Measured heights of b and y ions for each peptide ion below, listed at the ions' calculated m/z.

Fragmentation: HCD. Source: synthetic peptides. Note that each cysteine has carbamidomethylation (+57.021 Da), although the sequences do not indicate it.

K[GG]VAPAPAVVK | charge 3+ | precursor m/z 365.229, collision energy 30
(147.11,18%) <y1>
(207.13,2%) <b3²⁺>
(246.18,26%) <y2>
(255.66,4%) <b4²⁺>
(257.17,37%) <y5²⁺>
(341.22,25%) <y7²⁺>
(342.21,29%) <b2>
(345.25,15%) <y3>
(376.74,1%) <y8²⁺>
(413.25,81%) <b3>
(416.29,24%) <y4>
(510.30,7%) <b4>
(513.34,100%) <y5>
(581.34,13%) <b5>
(584.38,20%) <y6>
(681.43,37%) <y7>
(752.47,3%) <y8>

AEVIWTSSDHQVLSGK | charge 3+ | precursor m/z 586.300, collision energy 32
(147.11,6%) <y1>
(201.09,100%) <b2>
(204.13,13%) <y2>
(291.17,23%) <y3>
(300.16,41%) <b3>
(384.72,3%) <y7²⁺>
(404.25,12%) <y4>
(413.24,4%) <b4>
(442.24,2%) <y8²⁺>
(485.75,6%) <y9²⁺>
(503.32,6%) <y5>
(529.27,20%) <y10²⁺>
(579.79,45%) <y11²⁺>
(631.38,6%) <y6>
(672.83,73%) <y12²⁺>
(729.37,28%) <y13²⁺>
(768.44,10%) <y7>
(778.91,16%) <y14²⁺>
(843.43,1%) <y15²⁺>
(883.46,6%) <y8>
(970.50,10%) <y9>
(1057.53,24%) <y10>
(1158.57,28%) <y11>
(1344.65,7%) <y12>

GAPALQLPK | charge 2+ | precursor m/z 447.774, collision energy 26
(129.07,3%) <b2>
(244.17,5%) <y2>
(357.25,1%) <y3>
(383.74,100%) <y7²⁺>
(410.24,2%) <b5>
(485.31,2%) <y4>
(598.39,9%) <y5>
(669.43,10%) <y6>
(766.48,10%) <y7>

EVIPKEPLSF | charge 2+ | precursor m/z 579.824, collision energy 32
(166.09,51%) <y1>
(229.12,63%) <b2>
(253.12,41%) <y2>
(342.20,5%) <b3>
(409.23,22%) <y7²⁺>
(463.26,36%) <y4>
(465.77,3%) <y8²⁺>
(592.30,7%) <y5>
(696.39,5%) <b6>
(720.39,8%) <y6>
(817.45,100%) <y7>
(906.53,4%) <b8>
(930.53,16%) <y8>

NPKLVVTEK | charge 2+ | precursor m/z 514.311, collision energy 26
(147.11,100%) <y1>
(276.16,40%) <y2>
(340.20,40%) <b3>
(376.74,5%) <b7²⁺>
(377.20,55%) <y3>
(441.26,4%) <b8²⁺>
(453.28,34%) <b4>
(457.29,24%) <y8²⁺>
(476.27,25%) <y4>
(552.35,53%) <b5>
(575.34,22%) <y5>
(651.42,83%) <b6>
(688.42,69%) <y6>
(752.47,59%) <b7>
(881.51,82%) <b8>
(913.57,5%) <y8>